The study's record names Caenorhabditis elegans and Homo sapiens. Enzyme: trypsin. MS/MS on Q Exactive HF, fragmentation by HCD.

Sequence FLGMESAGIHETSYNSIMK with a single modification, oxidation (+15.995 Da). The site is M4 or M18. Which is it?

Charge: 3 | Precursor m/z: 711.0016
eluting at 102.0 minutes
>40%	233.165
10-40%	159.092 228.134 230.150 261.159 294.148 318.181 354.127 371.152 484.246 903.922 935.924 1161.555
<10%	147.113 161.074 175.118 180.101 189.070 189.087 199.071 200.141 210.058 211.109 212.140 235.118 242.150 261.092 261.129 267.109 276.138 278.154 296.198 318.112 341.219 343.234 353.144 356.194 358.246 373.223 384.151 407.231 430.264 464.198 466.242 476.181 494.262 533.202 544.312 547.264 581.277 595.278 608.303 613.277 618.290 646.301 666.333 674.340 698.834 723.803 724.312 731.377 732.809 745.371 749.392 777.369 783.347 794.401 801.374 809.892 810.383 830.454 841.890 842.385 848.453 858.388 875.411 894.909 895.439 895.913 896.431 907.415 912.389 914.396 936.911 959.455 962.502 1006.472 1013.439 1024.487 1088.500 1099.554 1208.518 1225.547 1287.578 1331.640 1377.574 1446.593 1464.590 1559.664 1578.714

Checked against y2 at 294.148, y10++ at 613.277 and y10 at 1225.547: M18 fits, no fit for M4. The modification is assigned to M18: FLGMESAGIHETSYNSIM(+15.99)K.

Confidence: confident, 99%
Fragment annotation: 147.113 [y1], 230.150 [y2-CH4SO], 233.165 [a2], 242.150 [internal-AGI], 261.159 [b2], 276.138 [y2-H2O], 294.148 [y2], 318.112 [internal-GME], 318.181 [b3], 343.234 [y3-CH4SO], 407.231 [y3], 430.264 [y4-CH4SO], 494.262 [y4], 544.312 [y5-CH4SO], 581.277 [y10-CH4SO++], 608.303 [y5], 613.277 [y10++], 745.371 [y14-CH4SO++], 777.369 [y14++], 794.401 [y7-CH4SO], 809.892 [y15-CH4SO++], 841.890 [y15++], 842.385 [y15++ isotope], 858.388 [y7], 875.411 [y16-CH4SO++], 903.922 [y17-CH4SO++], 907.415 [y16++], 935.924 [y17++], 959.455 [y8], 1088.500 [y9], 1161.555 [y10-CH4SO], 1208.518 [y10-NH3], 1225.547 [y10]